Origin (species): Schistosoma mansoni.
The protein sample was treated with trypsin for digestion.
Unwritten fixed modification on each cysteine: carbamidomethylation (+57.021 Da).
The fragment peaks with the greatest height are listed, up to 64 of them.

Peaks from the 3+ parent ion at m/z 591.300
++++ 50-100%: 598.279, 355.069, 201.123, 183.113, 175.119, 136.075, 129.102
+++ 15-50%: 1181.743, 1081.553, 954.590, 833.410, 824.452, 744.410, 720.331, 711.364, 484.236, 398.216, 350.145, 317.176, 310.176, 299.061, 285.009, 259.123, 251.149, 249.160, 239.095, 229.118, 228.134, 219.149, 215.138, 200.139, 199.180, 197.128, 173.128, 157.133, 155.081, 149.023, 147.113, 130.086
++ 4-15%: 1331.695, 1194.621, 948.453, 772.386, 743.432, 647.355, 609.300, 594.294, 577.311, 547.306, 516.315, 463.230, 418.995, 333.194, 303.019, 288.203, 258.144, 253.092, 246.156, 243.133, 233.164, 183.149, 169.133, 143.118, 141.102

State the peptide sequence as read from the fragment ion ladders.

Precursor (3+) at m/z 591.300: neutral mass 1770.878 Da.

Take water plus a proton (19.018) as the start and read the y series from the C-terminus:
y1 147.113: +128.095 = K
y2 310.176: +163.063 = Y
y4 484.236: +174.060 = a gap consistent with S + S
y5 598.279: +114.043 = N
y6 711.364: +113.085 = L/I
y7 824.452: +113.088 = L/I
y9 1081.553: +257.101 = possibly A + W, or C(+57.02) + P, or E + Q
y10 1194.621: +113.068 = L/I
y11 1331.695: +137.074 = H
Last y ion to whole peptide (MH+): 440.19 = a gap, not read here

Start at 1.007 (a proton) and follow the b series from the N-terminus:
b2 229.118: +228.111 = possibly D + L/I, or E + V, or M + P
b? 948.453: +719.335 = a gap, not read here

The complement of y 1331.695 lies 212.08 from b 229.118: possibly D + P

What the steps support is [gap 228.111][gap 212.08]HL[gap 257.101]LLN[gap 174.060]YK; they leave the rest open. Leu and Ile weigh the same, so both are written L.

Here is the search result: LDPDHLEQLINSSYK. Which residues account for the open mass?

LD weighs 228.111, for the gap of 228.111.
PD weighs 212.080, for the gap of 212.08.
EQ weighs 257.101, for the gap of 257.101.
SS weighs 174.064, for the gap of 174.060.
Whole peptide: calculated 1770.879 Da, measured 1770.878.

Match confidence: firm
What each peak is: 136.075 (Imm-Y), 201.123 (a2), 129.102 (y1-H2O), 598.279 (y5), 147.113 (y1), 130.086 (y1-NH3), 350.145 (PDH internal), 720.331 (PDHLEQ internal), 711.364 (y6), 229.118 (b2), 1081.553 (y9), 310.176 (y2), 484.236 (y4), 824.452 (y7), 463.230 (PDHL internal), 1331.695 (y11), 1194.621 (y10), 772.386 (y13++), 948.453 (b8)